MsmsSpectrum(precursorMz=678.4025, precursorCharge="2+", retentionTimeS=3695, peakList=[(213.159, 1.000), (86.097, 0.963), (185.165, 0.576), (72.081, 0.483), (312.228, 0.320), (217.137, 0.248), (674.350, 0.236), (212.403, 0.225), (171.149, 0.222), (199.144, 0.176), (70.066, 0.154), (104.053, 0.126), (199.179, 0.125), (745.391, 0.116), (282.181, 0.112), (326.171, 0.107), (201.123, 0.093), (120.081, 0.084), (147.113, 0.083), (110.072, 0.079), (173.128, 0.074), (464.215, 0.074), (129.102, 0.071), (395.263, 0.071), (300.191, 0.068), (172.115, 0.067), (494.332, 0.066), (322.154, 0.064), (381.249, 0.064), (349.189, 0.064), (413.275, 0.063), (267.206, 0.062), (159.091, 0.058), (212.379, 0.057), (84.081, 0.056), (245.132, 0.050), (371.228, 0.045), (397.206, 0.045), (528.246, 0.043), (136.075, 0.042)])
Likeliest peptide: IVVVTVAPIDMAK
Certainty: 0.98
Competing matches: none in contention
Modifications: none; Calculated mass: 1354.7894 Da; Precursor mass error: +0.8 ppm; Cleavages seen: 7 of 12; Source protein: Pyruvate kinase (FTRO_0020520, A0A3F3GXP2); Protein positions: 450-462; Organism: Fructobacillus tropaeoli; Observed mass: 1354.790 Da
What each peak is:
70.066	imm P
72.081	imm V
84.081	imm K-NH3
86.097	imm L/I
104.053	imm M
129.102	y1-H2O+
147.113	y1+
171.149	int. VV-CO
185.165	a2+
199.144	int. VV
201.123	y2-NH3+
213.159	b2+
282.181	int. API
300.191	int. VVT
312.228	b3+
326.171	int. PID
349.189	y3+
371.228	int. VTVA
381.249	int. VAPI
397.206	int. APID
464.215	y4+
494.332	b5-H2O+
528.246	int. PIDMA
674.350	y6+
745.391	y7+

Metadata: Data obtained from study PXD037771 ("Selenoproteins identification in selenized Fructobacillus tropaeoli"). Organism: Fructobacillus tropaeoli. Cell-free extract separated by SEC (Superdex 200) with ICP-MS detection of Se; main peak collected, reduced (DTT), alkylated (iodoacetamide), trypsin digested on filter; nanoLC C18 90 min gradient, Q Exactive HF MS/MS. Experimental condition: strain: CRL 2034; material: cell-free extract; medium: MRSf; time: 24 h growth; extract: size-exclusion chromatography selenium peak fraction, trypsin digest. Protease for the digest: trypsin. MS/MS on Q Exactive HF, fragmentation by HCD.